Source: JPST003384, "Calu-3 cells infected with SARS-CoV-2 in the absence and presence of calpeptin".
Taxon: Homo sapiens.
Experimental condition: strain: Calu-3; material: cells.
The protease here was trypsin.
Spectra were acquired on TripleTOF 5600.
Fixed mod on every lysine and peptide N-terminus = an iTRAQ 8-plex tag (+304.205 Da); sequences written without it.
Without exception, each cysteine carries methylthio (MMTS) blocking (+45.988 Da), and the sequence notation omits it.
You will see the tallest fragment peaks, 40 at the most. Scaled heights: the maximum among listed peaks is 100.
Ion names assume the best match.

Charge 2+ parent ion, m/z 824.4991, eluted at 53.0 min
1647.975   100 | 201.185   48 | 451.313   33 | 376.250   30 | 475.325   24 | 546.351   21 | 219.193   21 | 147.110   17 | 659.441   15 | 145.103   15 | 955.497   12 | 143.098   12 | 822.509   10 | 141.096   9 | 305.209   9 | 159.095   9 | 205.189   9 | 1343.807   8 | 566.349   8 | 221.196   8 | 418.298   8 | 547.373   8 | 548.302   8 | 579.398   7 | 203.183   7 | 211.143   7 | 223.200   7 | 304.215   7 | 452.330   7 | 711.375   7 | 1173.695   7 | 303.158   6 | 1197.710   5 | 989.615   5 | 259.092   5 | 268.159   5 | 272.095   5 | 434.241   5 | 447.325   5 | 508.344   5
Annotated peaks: 376.25 is b1 | 447.33 is a2 | 451.31 is y1 | 475.33 is b2 | 546.35 is b3 | 566.35 is y2 | 659.44 is b4 | 822.51 is b5 | 1173.70 is y7
Best hit: AVALYFIDK, firm
Modifications: only the fixed ones; Error: -1.2 ppm; Share of listed intensity explained: 28%; Precursor neutral mass: 1646.984 Da; Order taken from the database: F6-I7